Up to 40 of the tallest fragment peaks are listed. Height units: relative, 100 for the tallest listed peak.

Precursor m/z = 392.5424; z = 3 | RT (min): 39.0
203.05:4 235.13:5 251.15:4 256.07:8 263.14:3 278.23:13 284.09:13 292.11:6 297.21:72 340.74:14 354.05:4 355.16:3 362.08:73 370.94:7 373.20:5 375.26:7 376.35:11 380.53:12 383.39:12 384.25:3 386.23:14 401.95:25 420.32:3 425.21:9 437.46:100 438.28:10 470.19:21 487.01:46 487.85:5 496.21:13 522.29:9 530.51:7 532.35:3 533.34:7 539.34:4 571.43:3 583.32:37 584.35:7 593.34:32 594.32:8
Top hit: KPEDLPAFMK, probability 0.99
PTMs: none
Precursor mass error: -0.2 ppm
Bonds covered: 5 of 9
Precursor neutral mass: 1174.605 Da
Residues whose order the peaks leave open: K1-D4, M9-K10
Peak identities:
297.21	y5(2+)
583.32	b5
593.34	y5
470.19	b4
340.74	b6(2+)
278.23	y2
496.21	y4
376.35	b7(2+)
425.21	y3
594.32	y5 iso1
584.35	b5 iso1
292.11	b5(2+)

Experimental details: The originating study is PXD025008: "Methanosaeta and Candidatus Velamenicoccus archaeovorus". The protein sample was treated with trypsin for digestion. The instrument was LTQ Orbitrap Velos, and the fragmentation method was CID. MS2 resolution: low (0.5 m/z tolerance).